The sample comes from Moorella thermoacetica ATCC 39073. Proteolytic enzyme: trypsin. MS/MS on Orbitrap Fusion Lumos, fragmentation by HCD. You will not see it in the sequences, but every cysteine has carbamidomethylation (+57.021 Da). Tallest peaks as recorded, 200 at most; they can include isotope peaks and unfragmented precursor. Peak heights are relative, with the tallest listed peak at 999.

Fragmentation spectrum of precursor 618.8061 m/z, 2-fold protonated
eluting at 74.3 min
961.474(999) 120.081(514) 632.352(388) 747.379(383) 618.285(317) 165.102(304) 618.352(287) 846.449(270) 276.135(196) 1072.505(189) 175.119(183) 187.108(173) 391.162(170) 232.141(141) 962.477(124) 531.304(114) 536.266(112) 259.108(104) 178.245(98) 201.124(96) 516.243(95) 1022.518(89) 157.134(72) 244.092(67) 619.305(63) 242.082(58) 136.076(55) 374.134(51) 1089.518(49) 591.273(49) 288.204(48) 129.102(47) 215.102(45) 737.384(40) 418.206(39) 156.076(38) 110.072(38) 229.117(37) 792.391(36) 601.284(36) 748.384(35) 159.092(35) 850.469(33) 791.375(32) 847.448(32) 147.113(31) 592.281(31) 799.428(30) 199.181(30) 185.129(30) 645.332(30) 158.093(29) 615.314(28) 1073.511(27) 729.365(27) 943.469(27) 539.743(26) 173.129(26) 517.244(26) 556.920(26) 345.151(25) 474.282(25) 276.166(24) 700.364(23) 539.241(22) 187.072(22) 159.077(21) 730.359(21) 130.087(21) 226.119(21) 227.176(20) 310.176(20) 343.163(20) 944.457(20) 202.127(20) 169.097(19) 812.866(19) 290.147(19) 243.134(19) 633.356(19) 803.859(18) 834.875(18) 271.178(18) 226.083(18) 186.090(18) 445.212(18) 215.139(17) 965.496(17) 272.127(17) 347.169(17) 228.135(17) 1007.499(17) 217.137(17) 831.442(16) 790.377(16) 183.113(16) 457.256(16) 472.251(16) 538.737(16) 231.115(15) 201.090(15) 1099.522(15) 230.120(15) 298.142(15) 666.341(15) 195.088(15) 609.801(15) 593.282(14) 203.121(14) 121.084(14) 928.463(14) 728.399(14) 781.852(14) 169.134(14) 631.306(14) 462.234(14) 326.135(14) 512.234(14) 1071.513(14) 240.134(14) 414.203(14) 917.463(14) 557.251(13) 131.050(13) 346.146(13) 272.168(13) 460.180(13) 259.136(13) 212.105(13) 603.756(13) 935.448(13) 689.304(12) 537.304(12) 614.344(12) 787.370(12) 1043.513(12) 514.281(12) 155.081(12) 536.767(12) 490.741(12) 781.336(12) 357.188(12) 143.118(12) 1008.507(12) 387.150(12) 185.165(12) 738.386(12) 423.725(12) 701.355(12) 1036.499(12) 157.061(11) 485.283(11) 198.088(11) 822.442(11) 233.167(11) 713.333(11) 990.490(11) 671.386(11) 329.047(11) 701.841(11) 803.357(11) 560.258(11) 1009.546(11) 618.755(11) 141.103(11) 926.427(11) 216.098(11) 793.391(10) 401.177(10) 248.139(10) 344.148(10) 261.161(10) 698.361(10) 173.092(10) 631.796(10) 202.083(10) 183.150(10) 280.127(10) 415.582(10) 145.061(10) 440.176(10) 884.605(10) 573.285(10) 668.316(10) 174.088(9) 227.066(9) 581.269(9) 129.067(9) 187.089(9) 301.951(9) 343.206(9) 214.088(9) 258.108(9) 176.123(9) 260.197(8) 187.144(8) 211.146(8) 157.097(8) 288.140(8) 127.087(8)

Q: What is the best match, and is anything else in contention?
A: FQDVDTGWLR
Match confidence: 99%

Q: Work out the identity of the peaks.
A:
961.474: y8
120.081: immonium F
632.352: y5
747.379: y6
846.449: y7
276.135: b2
1072.505: y9-NH3
175.119: y1
187.108: internal DV-CO
391.162: b3
962.477: y8 M+1
531.304: y4
536.266: y9-H2O²⁺
259.108: b2-NH3
244.092: internal QD
374.134: b3-NH3
288.204: y2
215.102: internal DV
748.384: y6 M+1
159.092: immonium W
847.448: y7 M+1
158.093: y1-NH3
1073.511: y9-NH3 M+1
729.365: y6-H2O
943.469: y8-H2O
474.282: y3
159.077: internal TG
730.359: y6-NH3
343.163: internal QDV
944.457: y8-NH3
633.356: y5 M+1
271.178: y2-NH3
457.256: y3-NH3
609.801: precursor-H2O²⁺
121.084: immonium F M+1
460.180: internal DTGW
614.344: y5-H2O
514.281: y4-NH3
536.767: y9-H2O²⁺ M+1
423.725: y7²⁺
216.098: internal QD-CO
248.139: a2
176.123: y1 M+1

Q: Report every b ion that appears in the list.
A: b2 and b3.

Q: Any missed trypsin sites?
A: It has none.